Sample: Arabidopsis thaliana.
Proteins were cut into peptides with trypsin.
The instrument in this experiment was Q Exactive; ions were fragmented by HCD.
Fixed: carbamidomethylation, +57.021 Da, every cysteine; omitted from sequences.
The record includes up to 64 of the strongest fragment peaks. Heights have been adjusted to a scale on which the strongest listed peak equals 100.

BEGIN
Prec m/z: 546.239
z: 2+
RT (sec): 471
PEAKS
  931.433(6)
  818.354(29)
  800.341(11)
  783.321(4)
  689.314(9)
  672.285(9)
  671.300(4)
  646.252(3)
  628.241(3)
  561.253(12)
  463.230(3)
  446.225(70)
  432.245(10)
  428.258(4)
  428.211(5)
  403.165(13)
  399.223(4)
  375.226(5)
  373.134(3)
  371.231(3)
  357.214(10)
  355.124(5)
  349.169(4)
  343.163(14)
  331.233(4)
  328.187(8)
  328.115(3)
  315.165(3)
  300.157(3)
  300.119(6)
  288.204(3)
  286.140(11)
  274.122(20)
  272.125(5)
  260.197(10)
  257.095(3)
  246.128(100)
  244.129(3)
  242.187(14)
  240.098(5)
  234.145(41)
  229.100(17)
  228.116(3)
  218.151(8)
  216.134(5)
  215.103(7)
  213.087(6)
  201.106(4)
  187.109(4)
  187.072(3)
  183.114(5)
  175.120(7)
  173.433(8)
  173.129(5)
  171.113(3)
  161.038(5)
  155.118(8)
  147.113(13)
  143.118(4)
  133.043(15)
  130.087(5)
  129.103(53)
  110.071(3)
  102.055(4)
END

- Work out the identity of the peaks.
  - 147.113: y1
- 234.145: y2
- 349.169: y3
- 446.225: y4
- 561.253: y5
- 689.314: y6
- 818.354: y7
- 931.433: y8
- 274.122: b2
- 403.165: b3
- 646.252: b5
- 129.103: y1-H2O
- 130.087: y1-NH3
- 216.134: y2-H2O
- 428.211: y4-H2O
- 215.103: y4-NH3²⁺
- 272.125: y5-H2O²⁺
- 671.300: y6-H2O
- 672.285: y6-NH3
- 800.341: y7-H2O
- 628.241: b5-H2O
- 133.043: a1
- 246.128: a2
- 213.087: DP internal
- 300.119: PDS internal
- 328.115: DPD internal
- 355.124: EQD-H2O internal
- 373.134: EQD internal
- 102.055: imm(E)

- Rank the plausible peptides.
  CLEQDPDSK (0.99)

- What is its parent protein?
  S-adenosylmethionine synthase 1 (SAM1, P23686), residues 31 to 39; it is shared, with other genes numbering 3.

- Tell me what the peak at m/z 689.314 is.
  For m/z 689.314, the assignment is y6: the last 6 residues (QDPDSK), charge 1+.